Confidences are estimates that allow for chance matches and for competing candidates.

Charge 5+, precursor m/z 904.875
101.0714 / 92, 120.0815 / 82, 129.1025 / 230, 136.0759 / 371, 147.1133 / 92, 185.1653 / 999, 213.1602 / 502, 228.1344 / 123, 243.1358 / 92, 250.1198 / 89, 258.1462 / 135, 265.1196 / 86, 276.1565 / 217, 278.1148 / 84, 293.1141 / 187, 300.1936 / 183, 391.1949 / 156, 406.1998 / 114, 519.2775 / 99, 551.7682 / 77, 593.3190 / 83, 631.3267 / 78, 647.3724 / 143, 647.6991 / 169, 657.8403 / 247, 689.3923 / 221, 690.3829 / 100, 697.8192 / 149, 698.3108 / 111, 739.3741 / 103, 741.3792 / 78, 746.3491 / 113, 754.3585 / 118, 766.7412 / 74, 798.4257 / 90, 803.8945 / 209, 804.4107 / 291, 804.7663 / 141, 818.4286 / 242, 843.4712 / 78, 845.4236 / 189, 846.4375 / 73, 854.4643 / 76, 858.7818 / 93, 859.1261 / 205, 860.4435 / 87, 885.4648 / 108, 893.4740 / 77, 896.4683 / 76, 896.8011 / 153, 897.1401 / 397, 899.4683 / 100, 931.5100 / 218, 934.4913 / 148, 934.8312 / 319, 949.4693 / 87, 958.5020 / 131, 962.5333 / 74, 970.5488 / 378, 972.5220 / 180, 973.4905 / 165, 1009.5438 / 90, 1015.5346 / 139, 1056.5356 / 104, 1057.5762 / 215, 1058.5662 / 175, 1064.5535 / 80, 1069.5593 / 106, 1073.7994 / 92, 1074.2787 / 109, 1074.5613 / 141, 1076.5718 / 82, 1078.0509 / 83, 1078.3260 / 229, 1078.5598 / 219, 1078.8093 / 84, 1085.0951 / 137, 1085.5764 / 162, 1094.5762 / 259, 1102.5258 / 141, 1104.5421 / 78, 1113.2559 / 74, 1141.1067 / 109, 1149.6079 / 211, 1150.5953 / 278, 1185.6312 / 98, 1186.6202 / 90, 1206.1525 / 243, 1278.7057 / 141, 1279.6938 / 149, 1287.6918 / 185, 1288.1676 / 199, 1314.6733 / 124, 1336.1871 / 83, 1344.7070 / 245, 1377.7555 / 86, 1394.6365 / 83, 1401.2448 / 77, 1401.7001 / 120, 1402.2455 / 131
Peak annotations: 147.1133 = y1, 276.1565 = y2, 519.2775 = y4, 689.3923 = y6, 818.4286 = y7, 931.5100 = y8, 1094.5762 = y9, 1278.7057 = y11, 1377.7555 = y12, 970.5488 = y17 2+, 647.3724 = y17 3+, 1085.0951 = y19 2+, 1149.6079 = y20 2+, 766.7412 = y20 3+, 1206.1525 = y21 2+, 1287.6918 = y22 2+, 858.7818 = y22 3+, 1344.7070 = y23 2+, 896.8011 = y23 3+, 1401.2448 = y24 2+, 934.4913 = y24 3+, 1069.5593 = y27 3+, 213.1602 = b2, 300.1936 = b3, 843.4712 = b8, 958.5020 = b9, 1057.5762 = b10, 1185.6312 = b11, 593.3190 = b11 2+, 1314.6733 = b12, 657.8403 = b12 2+, 739.3741 = b13 2+, 803.8945 = b14 2+, 860.4435 = b15 2+, 129.1025 = y1-H2O, 258.1462 = y2-H2O, 1076.5718 = y9-H2O, 1141.1067 = y20-NH3 2+, 1336.1871 = y23-NH3 2+, 185.1653 = a2, 228.1344 = internal-VQ, 243.1358 = internal-EL, 250.1198 = internal-NY-CO, 265.1196 = internal-EY-CO, 278.1148 = internal-NY, 293.1141 = internal-EY, 406.1998 = internal-YEL, 101.0714 = imm Q, 136.0759 = imm Y, 897.1401 = y23 3+ M+1, 934.8312 = y24 3+ M+1
First choice: IVSMGNKIDVQEYELLNYLENDPHTKVVALYIEGLKDEK [0.99]
Modifications: none | Formula: C203H323N49O65S | Calculated mass: 4519.3196 Da | Organism: Methanococcus maripaludis

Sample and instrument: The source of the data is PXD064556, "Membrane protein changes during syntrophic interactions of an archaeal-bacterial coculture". Species listed for the study: Nitratidesulfovibrio vulgaris str. Hildenborough and Methanococcus maripaludis S2. Recorded for this sample: treatment: monoculture; material: whole cells; medium: CCMA medium, anaerobic, 37 °C; time: stationary phase. The protease here was trypsin. Mass spectrometer Orbitrap Exploris 480, fragmentation HCD.